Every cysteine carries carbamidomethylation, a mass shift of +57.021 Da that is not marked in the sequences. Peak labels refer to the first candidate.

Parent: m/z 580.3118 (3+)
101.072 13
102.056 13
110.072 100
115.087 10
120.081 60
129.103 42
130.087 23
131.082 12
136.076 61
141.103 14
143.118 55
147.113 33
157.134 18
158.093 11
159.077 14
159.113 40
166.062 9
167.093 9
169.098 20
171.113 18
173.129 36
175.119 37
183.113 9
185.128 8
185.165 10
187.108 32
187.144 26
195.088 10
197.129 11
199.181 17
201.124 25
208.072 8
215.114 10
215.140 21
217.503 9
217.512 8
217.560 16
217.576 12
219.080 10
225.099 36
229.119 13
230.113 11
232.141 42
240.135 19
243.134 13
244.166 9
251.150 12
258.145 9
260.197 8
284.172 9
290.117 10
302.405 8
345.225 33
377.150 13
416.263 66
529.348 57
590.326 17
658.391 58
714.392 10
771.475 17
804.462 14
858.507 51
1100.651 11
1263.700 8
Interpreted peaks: y1 175.119 | y2 232.141 | y3 345.225 | y4 416.263 | y5 529.348 | y6 658.391 | y7 771.475 | y8 858.507 | y9 1100.651 | y10 1263.700 | b2 187.108 | b3 258.145 | y1-NH3 158.093 | y2-NH3 215.114 | b2-H2O 169.098 | b3-H2O 240.135 | a2 159.113 | SA-CO internal 131.082 | IG-CO internal 143.118 | LA-CO internal 157.134 | SA internal 159.077 | IG internal 171.113 | SL-CO internal 173.129 | SL-H2O internal 183.113 | LA internal 185.128 | SL internal 201.124 | LE-CO internal 215.140 | AM(+15.99) internal 219.080 | SAA internal 230.113 | LE internal 243.134 | AAM(+15.99) internal 290.117 | SAAM(+15.99) internal 377.150 | immonium E 102.056 | immonium Y 136.076
Leading candidate: VSAAM(+15.99)YK(+114.04)SLELAIGR 99%
Modifications: oxidation on M5 and a diglycine remnant of ubiquitin on K7; Mass error: +3.0 ppm; Intensity explained: 60%; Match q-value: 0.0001; Species: Homo sapiens

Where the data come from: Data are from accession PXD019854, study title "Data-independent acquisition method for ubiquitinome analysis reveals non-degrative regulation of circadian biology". Taxon: Homo sapiens. Sample details: strain: U2OS; material: cells; treatment: MG132 (proteasome inhibitor); dose: 10 µM; time: 4 h; medium: DMEM with 10% fetal bovine serum; extract: diGly (K-ε-GG) antibody enrichment; fraction: pool P1. Digestion protease: trypsin. Data were collected with HCD fragmentation on Q Exactive.